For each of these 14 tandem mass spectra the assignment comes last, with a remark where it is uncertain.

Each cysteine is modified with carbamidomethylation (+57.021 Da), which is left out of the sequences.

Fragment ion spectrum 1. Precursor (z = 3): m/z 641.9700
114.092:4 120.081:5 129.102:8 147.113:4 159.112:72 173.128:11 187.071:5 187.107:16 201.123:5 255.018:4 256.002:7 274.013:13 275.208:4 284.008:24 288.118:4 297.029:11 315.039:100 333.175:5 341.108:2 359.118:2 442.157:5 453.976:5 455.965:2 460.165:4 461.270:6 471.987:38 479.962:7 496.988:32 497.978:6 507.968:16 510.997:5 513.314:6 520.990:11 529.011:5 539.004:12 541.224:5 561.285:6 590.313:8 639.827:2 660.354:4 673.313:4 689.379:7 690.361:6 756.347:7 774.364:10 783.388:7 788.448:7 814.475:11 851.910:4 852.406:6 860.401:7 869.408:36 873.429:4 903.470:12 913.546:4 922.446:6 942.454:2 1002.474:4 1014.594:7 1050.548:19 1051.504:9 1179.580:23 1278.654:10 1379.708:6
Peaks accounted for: none
Best candidate: no peptide assigned

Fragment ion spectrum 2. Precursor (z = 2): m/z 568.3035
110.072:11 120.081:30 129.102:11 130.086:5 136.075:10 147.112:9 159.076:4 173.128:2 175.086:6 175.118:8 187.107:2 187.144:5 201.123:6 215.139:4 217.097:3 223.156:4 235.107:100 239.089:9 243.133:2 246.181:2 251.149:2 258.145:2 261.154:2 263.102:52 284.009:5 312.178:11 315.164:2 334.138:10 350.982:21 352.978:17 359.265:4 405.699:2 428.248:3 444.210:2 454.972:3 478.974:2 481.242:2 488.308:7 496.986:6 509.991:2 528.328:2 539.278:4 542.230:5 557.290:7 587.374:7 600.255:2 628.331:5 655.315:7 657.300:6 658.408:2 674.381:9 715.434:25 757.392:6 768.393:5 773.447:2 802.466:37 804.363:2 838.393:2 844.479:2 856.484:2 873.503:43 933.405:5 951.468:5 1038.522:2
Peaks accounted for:
- 147.112: y1 +K
- 246.181: y2 +V
- 359.265: y3 +L
- 488.308: y4 +E
- 587.374: y5 +V
- 658.408: y6 +A
- 715.434: y7 +G
- 802.466: y8 +S
- 873.503: y9 +A
- 263.102: b2 +DF
- 334.138: b3 +A
- 129.102: y1-H2O
- 130.086: y1-NH3
- 428.248: y9-H2O++
- 235.107: a2
- 159.076: AS internal
- 215.139: EL-CO internal
- 243.133: EL internal
- 315.164: SGAV internal
- 120.081: F immonium
Best candidate: DFASGAVELVK (99%)

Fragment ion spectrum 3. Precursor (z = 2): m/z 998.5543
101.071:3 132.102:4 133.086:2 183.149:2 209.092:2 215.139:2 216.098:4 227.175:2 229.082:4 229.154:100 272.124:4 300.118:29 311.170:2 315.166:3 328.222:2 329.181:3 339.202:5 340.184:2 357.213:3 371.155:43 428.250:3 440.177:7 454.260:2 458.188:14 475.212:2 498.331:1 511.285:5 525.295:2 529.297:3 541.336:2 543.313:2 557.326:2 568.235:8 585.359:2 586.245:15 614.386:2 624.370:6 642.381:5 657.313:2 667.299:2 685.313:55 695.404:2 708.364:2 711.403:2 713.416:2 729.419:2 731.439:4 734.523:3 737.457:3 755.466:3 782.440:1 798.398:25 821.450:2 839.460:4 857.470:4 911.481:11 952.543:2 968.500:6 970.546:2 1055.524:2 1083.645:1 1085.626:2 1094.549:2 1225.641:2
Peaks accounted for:
- 132.102: y1 +L
- 229.154: y2 +P
- 357.213: y3 +Q
- 557.326: y5 +LS
- 1085.626: y11
- 229.082: b2 +(+42.01)-AD
- 300.118: b3 +A
- 371.155: b4 +A
- 458.188: b5 +S
- 586.245: b6 +Q
- 685.313: b7 +V
- 798.398: b8 +L
- 911.481: b9 +L
- 968.500: b10 +G
- 1225.641: b13 +SGL
- 339.202: y3-H2O
- 340.184: y3-NH3
- 440.177: b5-H2O
- 568.235: b6-H2O
- 667.299: b7-H2O
- 1094.549: b12-H2O
- 272.124: a3
- 215.139: LT internal
- 216.098: SQ internal
- 227.175: LL internal
- 311.170: LSQ-H2O internal
- 315.166: SQV internal
- 328.222: LTI internal
- 329.181: LSQ internal
- 428.250: SQVL internal
- 101.071: Q immonium
Best candidate: (+42.01)-ADAASQVLLGSGLTILSQPL (99%)

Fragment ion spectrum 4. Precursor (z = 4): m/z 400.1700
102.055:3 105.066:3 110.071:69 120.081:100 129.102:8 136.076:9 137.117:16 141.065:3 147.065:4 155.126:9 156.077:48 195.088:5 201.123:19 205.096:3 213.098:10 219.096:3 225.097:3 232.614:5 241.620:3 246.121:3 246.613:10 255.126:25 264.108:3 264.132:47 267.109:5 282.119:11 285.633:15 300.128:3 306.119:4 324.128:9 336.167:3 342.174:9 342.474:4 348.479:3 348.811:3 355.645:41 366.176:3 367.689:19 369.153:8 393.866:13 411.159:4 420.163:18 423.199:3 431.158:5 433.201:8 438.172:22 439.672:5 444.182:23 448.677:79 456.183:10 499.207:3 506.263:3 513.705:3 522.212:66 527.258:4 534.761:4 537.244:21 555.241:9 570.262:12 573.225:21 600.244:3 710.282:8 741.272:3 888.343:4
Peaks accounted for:
- 156.077: y1 +H
- 213.098: y2 +G
- 300.128: y3 +S
- 444.182: y5 +SG
- 573.225: y6 +E
- 710.282: y7 +H
- 355.645: y7++
- 420.163: y8++ +Q(+0.98)
- 448.677: y9++ +G
- 522.212: y10++ +F
- 348.479: y10+++
- 282.119: b3 +SGH
- 369.153: b4 +S
- 456.183: b5 +S
- 195.088: y2-H2O
- 411.159: y8-H2O++
- 439.672: y9-H2O++
- 264.108: b3-H2O
- 438.172: b5-H2O
- 537.244: b6-H2O
- 205.096: FG internal
- 225.097: HS internal
- 267.109: Q(+0.98)H internal
- 324.128: GQ(+0.98)H internal
- 102.055: E immonium
- 110.071: H immonium
- 120.081: F immonium
- 348.811: y10+++ 13C
Best candidate: SGHSSVFGQ(+0.98)HESGSGH (99%)

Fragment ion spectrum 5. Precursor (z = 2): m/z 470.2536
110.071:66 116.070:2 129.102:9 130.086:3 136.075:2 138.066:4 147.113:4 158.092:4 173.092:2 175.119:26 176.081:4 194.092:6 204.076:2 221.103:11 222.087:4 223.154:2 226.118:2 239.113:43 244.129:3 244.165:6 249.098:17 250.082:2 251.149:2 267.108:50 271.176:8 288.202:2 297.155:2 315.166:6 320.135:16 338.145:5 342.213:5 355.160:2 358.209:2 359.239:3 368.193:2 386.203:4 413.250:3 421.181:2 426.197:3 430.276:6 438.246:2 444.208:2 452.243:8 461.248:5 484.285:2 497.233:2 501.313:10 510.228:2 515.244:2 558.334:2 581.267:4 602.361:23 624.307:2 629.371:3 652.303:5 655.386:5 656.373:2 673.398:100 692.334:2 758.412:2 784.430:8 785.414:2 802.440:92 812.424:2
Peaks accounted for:
- 175.119: y1 +R
- 288.202: y2 +L
- 359.239: y3 +A
- 430.276: y4 +A
- 501.313: y5 +A
- 602.361: y6 +T
- 673.398: y7 +A
- 802.440: y8 +E
- 267.108: b2 +HE
- 338.145: b3 +A
- 510.228: b5 +TA
- 581.267: b6 +A
- 652.303: b7 +A
- 158.092: y1-NH3
- 271.176: y2-NH3
- 342.213: y3-NH3
- 413.250: y4-NH3
- 484.285: y5-NH3
- 655.386: y7-H2O
- 656.373: y7-NH3
- 784.430: y8-H2O
- 785.414: y8-NH3
- 249.098: b2-H2O
- 320.135: b3-H2O
- 421.181: b4-H2O
- 239.113: a2
- 624.307: a7
- 461.248: parent-H2O++
- 173.092: AT internal
- 226.118: ATA-H2O internal
- 244.129: ATA internal
- 315.166: ATAA internal
- 110.071: H immonium
Best candidate: HEATAAALR (99%)

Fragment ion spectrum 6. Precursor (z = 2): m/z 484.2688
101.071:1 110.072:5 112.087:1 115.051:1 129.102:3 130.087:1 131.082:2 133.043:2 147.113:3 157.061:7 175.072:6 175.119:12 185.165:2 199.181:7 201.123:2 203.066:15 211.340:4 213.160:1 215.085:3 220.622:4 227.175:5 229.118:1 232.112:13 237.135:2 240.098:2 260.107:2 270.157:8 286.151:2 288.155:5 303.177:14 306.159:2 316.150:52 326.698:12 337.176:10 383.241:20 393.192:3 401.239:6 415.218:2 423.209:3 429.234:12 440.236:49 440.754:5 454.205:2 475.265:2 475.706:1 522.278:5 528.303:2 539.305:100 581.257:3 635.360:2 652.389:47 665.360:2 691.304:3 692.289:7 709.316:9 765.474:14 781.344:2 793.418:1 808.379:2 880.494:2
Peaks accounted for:
- 175.119: y1 +R
- 303.177: y2 +Q
- 440.236: y3 +H
- 539.305: y4 +V
- 270.157: y4++
- 652.389: y5 +I
- 326.698: y5++
- 765.474: y6 +L
- 383.241: y6++
- 880.494: y7 +D
- 440.754: y7++
- 203.066: b2 +SD
- 316.150: b3 +L
- 429.234: b4 +I
- 528.303: b5 +V
- 665.360: b6 +H
- 793.418: b7 +Q
- 286.151: y2-NH3
- 423.209: y3-NH3
- 522.278: y4-NH3
- 635.360: y5-NH3
- 175.072: a2
- 288.155: a3
- 401.239: a4
- 475.265: parent-H2O++
- 185.165: IV-CO internal
- 199.181: LI-CO internal
- 201.123: DL-CO internal
- 213.160: IV internal
- 227.175: LI internal
- 229.118: DL internal
- 237.135: VH internal
- 101.071: Q immonium
- 110.072: H immonium
- 112.087: R-NH3 immonium
Best candidate: SDLIVHQR (50%) or SN(+0.98)LIVHQR (30%) or SN(+0.98)LLVHQR (5%)

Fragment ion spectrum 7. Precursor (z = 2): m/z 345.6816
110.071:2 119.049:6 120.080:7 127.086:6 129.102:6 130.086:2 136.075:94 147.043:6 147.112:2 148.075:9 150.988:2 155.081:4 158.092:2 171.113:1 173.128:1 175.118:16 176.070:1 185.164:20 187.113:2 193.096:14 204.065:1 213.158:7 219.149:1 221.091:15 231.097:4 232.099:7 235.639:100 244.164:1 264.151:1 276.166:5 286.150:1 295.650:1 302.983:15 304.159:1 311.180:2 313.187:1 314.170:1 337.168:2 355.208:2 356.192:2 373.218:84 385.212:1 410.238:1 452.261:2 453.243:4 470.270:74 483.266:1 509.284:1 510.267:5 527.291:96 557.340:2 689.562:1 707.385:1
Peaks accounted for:
- 175.118: y1 +R
- 276.166: y2 +T
- 373.218: y3 +P
- 470.270: y4 +P
- 235.639: y4++
- 527.291: y5 +G
- 264.151: y5++
- 221.091: b2 +YG
- 158.092: y1-NH3
- 355.208: y3-H2O
- 356.192: y3-NH3
- 452.261: y4-H2O
- 453.243: y4-NH3
- 509.284: y5-H2O
- 510.267: y5-NH3
- 193.096: a2
- 337.168: parent-NH3++
- 127.086: GP-CO internal
- 155.081: GP internal
- 136.075: Y immonium
Best candidate: YGPPTR (99%)

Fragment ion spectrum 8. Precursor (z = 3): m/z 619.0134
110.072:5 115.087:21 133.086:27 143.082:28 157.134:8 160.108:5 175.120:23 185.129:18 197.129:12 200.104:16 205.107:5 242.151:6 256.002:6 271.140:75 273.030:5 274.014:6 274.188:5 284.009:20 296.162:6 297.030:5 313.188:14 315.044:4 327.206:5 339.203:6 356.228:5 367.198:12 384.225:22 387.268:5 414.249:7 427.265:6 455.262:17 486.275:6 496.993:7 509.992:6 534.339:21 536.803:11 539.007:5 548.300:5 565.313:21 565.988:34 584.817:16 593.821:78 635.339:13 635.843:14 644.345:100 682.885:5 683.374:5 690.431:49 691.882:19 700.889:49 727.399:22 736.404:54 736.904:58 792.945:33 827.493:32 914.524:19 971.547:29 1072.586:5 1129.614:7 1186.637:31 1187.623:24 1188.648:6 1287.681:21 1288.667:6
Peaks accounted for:
- 175.120: y1 +R
- 274.188: y2 +V
- 387.268: y3 +L
- 534.339: y4 +F
- 690.431: y6 +GV
- 827.493: y7 +H
- 414.249: y7++
- 914.524: y8 +S
- 971.547: y9 +G
- 486.275: y9++
- 1072.586: y10 +T
- 536.803: y10++
- 1129.614: y11 +G
- 565.313: y11++
- 1186.637: y12 +G
- 593.821: y12++
- 1287.681: y13 +T
- 644.345: y13++
- 700.889: y14++ +L
- 455.262: b4
- 584.817: y12-H2O++
- 635.339: y13-H2O++
- 691.882: y14-H2O++
- 427.265: a4
- 242.151: QL internal
- 110.072: H immonium
- 635.843: y13-H2O++ 13C
Best candidate: (+43.01)-AQLVLTGGTGSHGVFLVR (99%)

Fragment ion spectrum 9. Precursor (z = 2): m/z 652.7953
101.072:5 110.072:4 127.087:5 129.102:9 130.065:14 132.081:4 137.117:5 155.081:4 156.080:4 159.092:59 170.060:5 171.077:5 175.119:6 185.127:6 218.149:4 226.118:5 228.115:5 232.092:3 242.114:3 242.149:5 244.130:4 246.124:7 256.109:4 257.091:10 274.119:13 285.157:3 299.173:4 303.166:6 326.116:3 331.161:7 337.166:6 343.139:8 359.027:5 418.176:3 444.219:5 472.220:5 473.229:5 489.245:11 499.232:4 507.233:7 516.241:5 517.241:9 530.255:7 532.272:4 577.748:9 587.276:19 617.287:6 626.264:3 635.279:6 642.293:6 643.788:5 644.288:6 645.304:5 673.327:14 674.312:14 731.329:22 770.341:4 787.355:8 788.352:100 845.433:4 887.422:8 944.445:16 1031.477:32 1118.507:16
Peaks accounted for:
- 175.119: y1 +R
- 617.287: y5
- 674.312: y6 +G
- 731.329: y7 +G
- 788.352: y8 +G
- 887.422: y9 +V
- 444.219: y9++
- 944.445: y10 +G
- 1031.477: y11 +S
- 516.241: y11++
- 1118.507: y12 +S
- 770.341: y8-H2O
- 507.233: y11-H2O++
- 643.788: parent-H2O++
- 226.118: SGV-H2O internal
- 232.092: GSS internal
- 244.130: SGV internal
- 331.161: SSGV internal
- 644.288: parent-H2O++ 13C
Best candidate: (+42.01)-SGSSGVGGGDTEPR (90%)

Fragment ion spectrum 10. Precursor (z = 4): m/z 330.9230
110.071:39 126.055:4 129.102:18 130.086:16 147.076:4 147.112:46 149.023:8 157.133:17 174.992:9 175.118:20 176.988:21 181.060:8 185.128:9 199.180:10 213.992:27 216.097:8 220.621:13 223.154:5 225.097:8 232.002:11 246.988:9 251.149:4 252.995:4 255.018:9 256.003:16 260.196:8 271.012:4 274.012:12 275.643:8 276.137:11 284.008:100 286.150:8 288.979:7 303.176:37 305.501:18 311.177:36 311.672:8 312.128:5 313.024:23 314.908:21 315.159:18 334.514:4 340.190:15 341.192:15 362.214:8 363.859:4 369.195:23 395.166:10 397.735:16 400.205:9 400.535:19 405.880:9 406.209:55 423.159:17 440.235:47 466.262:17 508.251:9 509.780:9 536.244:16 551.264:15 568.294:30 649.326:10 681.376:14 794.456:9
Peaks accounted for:
- 175.118: y1 +R
- 303.176: y2 +Q
- 440.235: y3 +H
- 220.621: y3++
- 568.294: y4 +Q
- 681.376: y5 +I
- 341.192: y5++
- 794.456: y6 +L
- 397.735: y6++
- 466.262: y7++ +H
- 311.177: y7+++
- 509.780: y8++ +S
- 340.190: y8+++
- 369.195: y9+++ +S
- 216.097: b2 +SQ
- 286.150: y2-NH3
- 551.264: y4-NH3
- 276.137: y4-NH3++
- 312.128: SSH internal
- 110.071: H immonium
Best candidate: SQSSHLIQHQR (99%)

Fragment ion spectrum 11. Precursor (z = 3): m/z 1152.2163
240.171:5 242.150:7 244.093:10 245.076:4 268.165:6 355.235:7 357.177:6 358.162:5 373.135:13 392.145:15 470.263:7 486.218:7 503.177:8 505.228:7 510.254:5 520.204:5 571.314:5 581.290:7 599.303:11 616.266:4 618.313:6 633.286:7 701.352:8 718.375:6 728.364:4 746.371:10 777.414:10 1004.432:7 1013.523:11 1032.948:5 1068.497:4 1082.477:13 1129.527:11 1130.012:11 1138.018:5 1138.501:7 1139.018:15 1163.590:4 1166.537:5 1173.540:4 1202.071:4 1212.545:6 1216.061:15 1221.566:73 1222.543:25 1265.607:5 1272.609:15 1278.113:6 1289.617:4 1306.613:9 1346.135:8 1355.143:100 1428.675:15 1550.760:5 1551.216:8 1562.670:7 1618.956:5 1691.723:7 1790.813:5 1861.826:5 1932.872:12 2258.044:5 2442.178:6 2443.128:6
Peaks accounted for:
- 1265.607: y11
- 1562.670: y13 +CH
- 1691.723: y14 +E
- 1790.813: y15 +V
- 1861.826: y16 +A
- 1932.872: y17 +A
- 2258.044: y20 +PLD
- 1129.527: y20++
- 1221.566: y22++ +PS
- 1278.113: y23++ +I
- 1306.613: y24++ +G
- 1355.143: y25++ +P
- 1428.675: y26++ +F
- 355.235: b3 +LLQ
- 470.263: b4 +D
- 599.303: b5 +E
- 746.371: b6 +F
- 1013.523: b9 +PGI
- 1202.071: b22++
- 1212.545: y22-H2O++
- 1346.135: y25-H2O++
- 581.290: b5-H2O
- 728.364: b6-H2O
- 718.375: a6
- 242.150: LQ internal
- 244.093: QD internal
- 245.076: DE internal
- 268.165: PGI internal
- 357.177: LQD internal
- 373.135: QDE internal
- 392.145: DEF internal
- 486.218: LQDE internal
- 510.254: PSPLD internal
- 520.204: QDEF internal
Best candidate: LLQDEFPGIPSPLDAAVECHRGECQAEGVLF (99%)

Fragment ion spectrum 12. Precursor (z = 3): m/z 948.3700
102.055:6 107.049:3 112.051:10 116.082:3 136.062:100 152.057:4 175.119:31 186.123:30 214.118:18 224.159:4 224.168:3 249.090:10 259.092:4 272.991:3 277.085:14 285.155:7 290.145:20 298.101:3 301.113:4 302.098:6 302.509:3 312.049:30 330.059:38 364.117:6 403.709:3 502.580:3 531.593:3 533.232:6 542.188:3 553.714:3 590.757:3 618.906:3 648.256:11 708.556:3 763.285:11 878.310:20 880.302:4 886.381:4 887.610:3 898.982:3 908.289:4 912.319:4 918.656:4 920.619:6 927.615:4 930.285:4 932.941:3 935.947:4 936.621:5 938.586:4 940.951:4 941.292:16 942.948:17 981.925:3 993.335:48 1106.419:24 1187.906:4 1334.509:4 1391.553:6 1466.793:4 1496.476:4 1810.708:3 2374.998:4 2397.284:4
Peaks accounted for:
- 175.119: y1 +R
- 290.145: y2 +D
- 533.232: y4 +NE
- 648.256: y5 +D
- 763.285: y6 +D
- 878.310: y7 +D
- 993.335: y8 +D
- 1106.419: y9 +L
- 553.714: y9++
- 1391.553: y12 +GDL
- 301.113: GGAD internal
- 302.098: ADD internal
- 364.117: M(+15.99)ES internal
- 102.055: E immonium
Best candidate: KM(+15.99)ESEGGADDSAEEGDLLDDDDNEDR (90%)

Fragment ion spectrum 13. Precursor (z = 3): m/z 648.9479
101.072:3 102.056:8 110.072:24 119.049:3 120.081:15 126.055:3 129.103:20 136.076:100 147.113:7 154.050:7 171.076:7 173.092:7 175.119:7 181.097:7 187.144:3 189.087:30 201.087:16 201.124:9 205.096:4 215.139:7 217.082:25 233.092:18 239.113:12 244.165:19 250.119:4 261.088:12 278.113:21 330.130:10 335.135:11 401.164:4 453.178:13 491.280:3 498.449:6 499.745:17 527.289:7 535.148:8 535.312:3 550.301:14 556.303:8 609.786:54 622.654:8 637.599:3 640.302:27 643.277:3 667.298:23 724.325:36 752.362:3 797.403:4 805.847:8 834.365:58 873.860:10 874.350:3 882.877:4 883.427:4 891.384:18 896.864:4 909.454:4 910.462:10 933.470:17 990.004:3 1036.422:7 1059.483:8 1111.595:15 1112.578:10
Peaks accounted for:
- 175.119: y1 +R
- 535.312: y4 +RFG
- 499.745: y9++
- 609.786: y11++ +GY
- 667.298: y12++ +D
- 724.325: y13++ +N
- 805.847: y14++ +Y
- 834.365: y15++ +G
- 891.384: y16++ +N
- 278.113: b2 +YN
- 335.135: b3 +G
- 882.877: y16-NH3++
- 261.088: b2-NH3
- 250.119: a2
- 643.277: parent-NH3+++
- 205.096: GF internal
- 120.081: F immonium
- 136.076: Y immonium
Best candidate: YNGYNDGYGFGSDRFGR (99%)

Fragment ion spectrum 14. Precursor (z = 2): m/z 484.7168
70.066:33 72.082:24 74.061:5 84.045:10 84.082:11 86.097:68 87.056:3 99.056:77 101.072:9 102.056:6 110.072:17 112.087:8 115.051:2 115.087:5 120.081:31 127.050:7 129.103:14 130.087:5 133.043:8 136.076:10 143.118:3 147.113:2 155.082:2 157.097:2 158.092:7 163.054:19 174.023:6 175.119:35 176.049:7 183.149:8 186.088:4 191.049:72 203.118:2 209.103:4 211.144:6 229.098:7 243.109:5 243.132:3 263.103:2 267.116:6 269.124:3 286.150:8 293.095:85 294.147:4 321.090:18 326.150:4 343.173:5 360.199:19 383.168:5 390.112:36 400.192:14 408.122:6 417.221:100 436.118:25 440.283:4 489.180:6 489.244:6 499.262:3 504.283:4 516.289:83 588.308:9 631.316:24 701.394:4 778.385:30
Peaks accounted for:
- 175.119: y1 +R
- 360.199: y3 +GQ
- 417.221: y4 +G
- 516.289: y5 +V
- 631.316: y6 +D
- 778.385: y7 +F
- 191.049: b1 +(+43.01)-M(+15.99)
- 158.092: y1-NH3
- 286.150: y2-NH3
- 343.173: y3-NH3
- 400.192: y4-NH3
- 499.262: y5-NH3
- 163.054: a1
- 87.056: GG-CO internal
- 115.051: GG internal
- 129.103: VG-CO internal
- 157.097: VG internal
- 186.088: GQ internal
- 243.109: GGQ internal
- 263.103: FD internal
- 72.082: V immonium
- 84.045: Q-NH3 immonium
- 101.072: Q immonium
- 112.087: R-NH3 immonium
- 120.081: F immonium
Best candidate: (+43.01)-M(+15.99)FDVGGQR (99%)

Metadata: The sample was prepared from Homo sapiens. How were the ions fragmented? By HCD.